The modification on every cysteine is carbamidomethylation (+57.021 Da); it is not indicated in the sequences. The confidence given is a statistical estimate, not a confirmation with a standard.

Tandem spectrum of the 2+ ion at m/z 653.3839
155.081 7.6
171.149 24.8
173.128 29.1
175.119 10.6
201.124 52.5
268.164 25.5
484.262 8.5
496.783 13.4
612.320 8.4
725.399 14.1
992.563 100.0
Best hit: SLIPGLLQTAHR, probability 0.99
Formula: C58H100N18O16
Precursor error: -2.5 ppm
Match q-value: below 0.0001
Stretches of unproven order: S1-L2, P4-L6, T9-H11
Ions assigned: 155.081 [internal PG] | 173.128 [a2] | 175.119 [y1] | 201.124 [b2] | 268.164 [internal IPG] | 484.262 [y4] | 496.783 [y9^2] | 612.320 [y5] | 725.399 [y6] | 992.563 [y9]

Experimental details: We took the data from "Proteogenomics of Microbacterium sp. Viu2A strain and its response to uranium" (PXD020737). Organism of origin: Microbacterium sp. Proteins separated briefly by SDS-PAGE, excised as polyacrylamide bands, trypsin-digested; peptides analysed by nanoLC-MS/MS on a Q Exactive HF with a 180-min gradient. Sample details: strain: Viu2A. Proteolytic enzyme: trypsin. What were the spectra measured on? Q Exactive HF.